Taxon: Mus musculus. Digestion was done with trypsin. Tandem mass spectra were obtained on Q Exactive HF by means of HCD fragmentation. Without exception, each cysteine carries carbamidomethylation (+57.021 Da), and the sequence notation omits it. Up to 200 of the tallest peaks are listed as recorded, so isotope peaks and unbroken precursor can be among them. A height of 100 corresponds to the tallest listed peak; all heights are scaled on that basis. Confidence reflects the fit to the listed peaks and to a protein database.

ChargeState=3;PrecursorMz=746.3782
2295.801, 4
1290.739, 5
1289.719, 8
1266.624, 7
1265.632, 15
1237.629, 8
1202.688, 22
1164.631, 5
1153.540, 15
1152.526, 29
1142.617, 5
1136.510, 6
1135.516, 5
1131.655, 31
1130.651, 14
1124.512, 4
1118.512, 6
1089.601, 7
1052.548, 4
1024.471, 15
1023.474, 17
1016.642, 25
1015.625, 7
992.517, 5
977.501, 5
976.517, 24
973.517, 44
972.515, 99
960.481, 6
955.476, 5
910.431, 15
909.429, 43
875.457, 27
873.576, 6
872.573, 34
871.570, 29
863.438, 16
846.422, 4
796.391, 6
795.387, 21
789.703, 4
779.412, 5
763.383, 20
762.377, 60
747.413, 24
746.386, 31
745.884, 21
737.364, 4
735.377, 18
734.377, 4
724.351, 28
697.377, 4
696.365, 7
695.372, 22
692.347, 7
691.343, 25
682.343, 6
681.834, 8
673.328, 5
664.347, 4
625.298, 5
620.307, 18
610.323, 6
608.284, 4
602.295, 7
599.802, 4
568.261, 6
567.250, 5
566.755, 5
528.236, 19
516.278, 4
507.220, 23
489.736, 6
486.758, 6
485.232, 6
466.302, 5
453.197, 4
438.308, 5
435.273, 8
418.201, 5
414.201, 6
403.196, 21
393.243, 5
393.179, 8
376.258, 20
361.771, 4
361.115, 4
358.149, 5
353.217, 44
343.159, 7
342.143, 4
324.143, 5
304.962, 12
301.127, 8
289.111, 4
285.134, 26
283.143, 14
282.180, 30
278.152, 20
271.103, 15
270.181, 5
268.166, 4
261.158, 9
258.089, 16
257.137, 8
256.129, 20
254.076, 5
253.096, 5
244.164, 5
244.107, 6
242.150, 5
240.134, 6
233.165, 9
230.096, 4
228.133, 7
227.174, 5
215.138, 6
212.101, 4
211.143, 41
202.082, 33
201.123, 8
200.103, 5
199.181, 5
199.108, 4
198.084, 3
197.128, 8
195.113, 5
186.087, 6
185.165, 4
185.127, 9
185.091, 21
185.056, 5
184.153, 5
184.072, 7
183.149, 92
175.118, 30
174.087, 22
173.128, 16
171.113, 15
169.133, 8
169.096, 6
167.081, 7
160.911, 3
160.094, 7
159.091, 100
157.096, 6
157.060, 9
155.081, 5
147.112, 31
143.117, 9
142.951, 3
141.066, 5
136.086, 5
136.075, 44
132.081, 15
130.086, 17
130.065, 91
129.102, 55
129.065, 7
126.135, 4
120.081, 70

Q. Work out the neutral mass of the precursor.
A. 2236.113 Da [(m/z − 1.00728) × 3].

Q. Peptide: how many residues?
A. 20 residues.

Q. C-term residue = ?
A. K, lysine.

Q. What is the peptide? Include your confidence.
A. HFWGPVANWGLPIAAINDMK (prob. 99%)

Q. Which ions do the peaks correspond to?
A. 120.08 = imm(F), 129.10 = y1-H2O, 130.09 = y1-NH3, 147.11 = y1, 159.09 = imm(W), 160.09 = imm(W) iso1, 257.14 = a2, 268.17 = int. PVA, 278.15 = y2, 282.18 = int. PIA, 285.13 = b2, 343.16 = int. IND, 353.22 = int. PIAA, 358.15 = int. NWG, 361.12 = int. NDM, 393.18 = y3, 453.20 = b3-H2O, 466.30 = int. PIAAI, 486.76 = y9(2+), 507.22 = y4, 528.24 = b4, 568.26 = b10-NH3(2+), 602.30 = y5-H2O, 620.31 = y5, 673.33 = y6-H2O, 681.83 = b12(2+), 691.34 = y6, 692.35 = y6 iso1, 724.35 = b6, 762.38 = y7, 763.38 = y7 iso1, 795.39 = b7, 796.39 = b7 iso1, 875.46 = y8, 909.43 = b8, 910.43 = b8 iso1, 955.48 = y9-NH3, 972.52 = y9, 973.52 = y9 iso1, 1135.52 = b10-NH3, 1136.51 = b10-NH3 iso1, 1142.62 = y11, 1152.53 = b10, 1265.63 = b11

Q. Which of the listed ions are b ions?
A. b2, b4, b6, b7, b8, b10, b11 and b12.

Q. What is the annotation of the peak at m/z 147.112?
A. For m/z 147.112, the assignment is y1: the last residue (K), charge 1+.

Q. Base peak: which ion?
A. At m/z 159.091: imm(W), corresponding to the immonium ion of tryptophan.

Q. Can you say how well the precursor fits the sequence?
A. The calculated m/z equals 746.3823; accordingly, the error equals -5.5 ppm.